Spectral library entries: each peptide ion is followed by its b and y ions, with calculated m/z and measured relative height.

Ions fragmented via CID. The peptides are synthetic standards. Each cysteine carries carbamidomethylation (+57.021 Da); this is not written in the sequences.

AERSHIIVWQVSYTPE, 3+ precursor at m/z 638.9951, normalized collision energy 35
201.087 1 b2
245.113 20 y2
291.143 1 b5²⁺
346.161 4 y3
347.685 1 b6²⁺
357.188 1 b3
404.227 2 b7²⁺
444.220 1 b4
453.761 3 b8²⁺
509.224 1 y4
546.801 1 b9²⁺
581.279 2 b5
596.256 2 y5
610.830 3 b10²⁺
660.365 7 b11²⁺
694.363 1 b6
695.325 1 y6
736.383 1 y12²⁺
779.899 1 y13²⁺
785.412 8 b13²⁺
807.447 1 b7
823.383 1 y7
835.936 100 b14²⁺
857.949 1 y14²⁺
884.462 1 b15²⁺
906.516 1 b8
922.471 1 y15²⁺
1009.463 1 y8
1092.595 1 b9
1108.531 1 y9
1220.653 1 b10
1221.615 1 y10
1319.722 1 b11

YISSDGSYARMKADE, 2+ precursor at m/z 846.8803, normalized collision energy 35
263.087 1 y2
277.155 6 b2
334.124 3 y3
364.187 4 b3
451.219 1 b4
462.219 7 y4
492.234 2 y8²⁺
564.261 10 y10²⁺
566.246 13 b5
593.260 7 y5
616.274 1 b11²⁺
621.775 3 y11²⁺
623.267 1 b6
665.291 11 y12²⁺
680.322 12 b12²⁺
708.807 70 y13²⁺
710.299 3 b7
715.840 40 b13²⁺
749.361 11 y6
765.349 13 y14²⁺
773.354 100 b14²⁺
820.398 15 y7
873.362 1 b8
944.400 1 b9
983.461 11 y8
1070.494 7 y9
1100.501 12 b10
1127.515 52 y10
1231.541 11 b11
1242.542 10 y11
1329.574 7 y12
1359.636 5 b12
1416.606 28 y13
1430.673 1 b13
1529.690 1 y14

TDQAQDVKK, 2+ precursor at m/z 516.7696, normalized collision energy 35
147.113 4 y1
217.082 34 b2
245.155 4 y4²⁺
275.208 30 y2
345.140 10 b3
374.276 45 y3
408.732 74 y7²⁺
416.178 33 b4
443.717 7 b8²⁺
489.303 100 y4
544.236 29 b5
617.362 50 y5
659.263 28 b6
688.399 63 y6
758.332 16 b7
816.457 28 y7

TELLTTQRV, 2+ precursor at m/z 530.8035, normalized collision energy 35
231.098 48 b2
252.150 1 y4²⁺
274.187 8 y2
344.182 54 b3
359.216 2 y6²⁺
402.246 16 y3
415.758 15 y7²⁺
457.266 36 b4
472.264 63 b8²⁺
480.280 1 y8²⁺
503.294 47 y4
558.313 10 b5
604.341 100 y5
659.361 4 b6
717.425 57 y6
787.420 4 b7
830.509 65 y7
943.521 2 b8
959.552 1 y8